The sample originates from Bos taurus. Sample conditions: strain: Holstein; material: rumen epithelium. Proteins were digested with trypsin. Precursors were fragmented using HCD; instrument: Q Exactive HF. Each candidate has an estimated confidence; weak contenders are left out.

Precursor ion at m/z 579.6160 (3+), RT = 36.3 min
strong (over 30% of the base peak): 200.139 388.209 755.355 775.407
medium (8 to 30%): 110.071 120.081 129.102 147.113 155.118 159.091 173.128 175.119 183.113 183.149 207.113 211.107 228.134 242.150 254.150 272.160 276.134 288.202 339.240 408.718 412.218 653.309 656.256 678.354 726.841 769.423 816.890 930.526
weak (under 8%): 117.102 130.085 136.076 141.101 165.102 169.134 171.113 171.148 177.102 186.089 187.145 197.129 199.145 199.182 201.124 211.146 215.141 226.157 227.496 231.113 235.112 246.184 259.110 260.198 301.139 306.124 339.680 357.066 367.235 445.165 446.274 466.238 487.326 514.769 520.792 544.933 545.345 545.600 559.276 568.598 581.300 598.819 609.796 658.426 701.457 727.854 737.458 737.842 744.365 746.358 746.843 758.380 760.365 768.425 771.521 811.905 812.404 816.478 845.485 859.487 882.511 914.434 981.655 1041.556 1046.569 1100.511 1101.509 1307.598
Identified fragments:
* 755.355 = y12++
* 200.139 = a2+
* 175.119 = y1+
* 120.081 = imm F
* 228.134 = b2+
* 726.841 = y11++
* 653.309 = y10++
* 408.718 = y6++
* 211.107 = b2-NH3+
* 288.202 = y2+
* 159.091 = imm W
* 914.434 = y7-NH3+
* 812.404 = y13++ iso1
* 746.358 = y12-H2O++
* 466.238 = y7++
* 609.796 = y9++
* 559.276 = y8++
* 811.905 = y13++
* 1101.509 = y8-NH3+ iso1
* 1100.511 = y8-NH3+
* 746.843 = y12-NH3++
Candidate peptides:
  NLGFSTWDREENIR (confident, 99%)
PTMs: none
Formula: C75H113N23O25
Error: -0.9 ppm
Cleavages seen: 10 of 13
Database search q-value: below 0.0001
Protein: 3'-phosphoadenosine 5'-phosphosulfate synthase 2 (PAPSS2, A0AAA9SQ55)
Residues: 89-102
Protein's organism: Bos taurus
Measured neutral mass: 1735.826 Da
Residues whose order the peaks leave open: R9-N12